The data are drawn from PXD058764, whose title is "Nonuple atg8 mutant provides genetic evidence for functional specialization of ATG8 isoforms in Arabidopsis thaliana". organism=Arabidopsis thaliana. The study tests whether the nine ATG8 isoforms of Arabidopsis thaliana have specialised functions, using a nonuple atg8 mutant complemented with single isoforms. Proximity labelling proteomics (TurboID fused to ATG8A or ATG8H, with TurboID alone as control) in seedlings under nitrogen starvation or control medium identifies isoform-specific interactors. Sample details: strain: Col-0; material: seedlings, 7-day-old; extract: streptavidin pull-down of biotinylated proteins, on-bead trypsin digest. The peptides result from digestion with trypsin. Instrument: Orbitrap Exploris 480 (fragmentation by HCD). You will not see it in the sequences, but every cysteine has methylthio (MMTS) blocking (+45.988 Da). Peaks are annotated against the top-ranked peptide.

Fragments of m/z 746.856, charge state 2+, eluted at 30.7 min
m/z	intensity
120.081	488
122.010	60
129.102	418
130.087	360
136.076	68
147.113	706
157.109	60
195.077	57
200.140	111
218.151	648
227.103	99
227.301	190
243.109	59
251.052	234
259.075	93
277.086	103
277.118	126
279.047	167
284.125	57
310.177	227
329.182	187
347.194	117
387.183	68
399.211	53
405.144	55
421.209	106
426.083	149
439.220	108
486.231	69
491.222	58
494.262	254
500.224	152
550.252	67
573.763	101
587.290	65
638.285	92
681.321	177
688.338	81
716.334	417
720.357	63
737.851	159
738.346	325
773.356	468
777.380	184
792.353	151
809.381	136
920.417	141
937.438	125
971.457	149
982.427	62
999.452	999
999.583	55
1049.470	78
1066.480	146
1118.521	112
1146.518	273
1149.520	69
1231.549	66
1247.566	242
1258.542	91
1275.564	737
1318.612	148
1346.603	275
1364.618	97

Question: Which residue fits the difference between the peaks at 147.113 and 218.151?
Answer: It works out to 71.038, which fits alanine (A) (residue mass 71.037).

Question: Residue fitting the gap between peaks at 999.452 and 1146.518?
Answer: They sit 147.066 apart, and that matches phenylalanine (F) (residue mass 147.068).

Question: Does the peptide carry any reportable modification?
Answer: Negative.

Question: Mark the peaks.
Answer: 120.08 [immonium F], 129.10 [y1-H2O+], 130.09 [y1-NH3+], 147.11 [y1+], 200.14 [y2-H2O+], 218.15 [y2+], 227.10 [internal PE], 243.11 [internal QN], 277.12 [internal EF], 284.13 [internal EGP], 329.18 [y3-H2O+], 347.19 [y3+], 387.18 [b7++], 399.21 [b3+], 491.22 [b9-H2O++], 494.26 [y4+], 500.22 [b9++], 573.76 [b10++], 587.29 [b5+], 638.29 [b11++], 688.34 [a6+], 716.33 [b6+], 720.36 [y6+], 737.85 [p-H2O++], 738.35 [p-NH3++], 773.36 [b7+], 777.38 [y7+], 971.46 [a9+], 982.43 [b9-NH3+], 999.45 [b9+], 1118.52 [a10+], 1146.52 [b10+], 1247.57 [a11+], 1258.54 [b11-NH3+], 1275.56 [b11+], 1318.61 [a12+], 1346.60 [b12+]

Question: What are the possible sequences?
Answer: RQNTSEGPEFEAK
Match confidence: 99%

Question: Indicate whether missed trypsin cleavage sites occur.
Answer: Count: 1. Location: after R1.

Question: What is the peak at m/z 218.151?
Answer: m/z 218.151 is y2+: the last 2 residues (AK), charge 1+.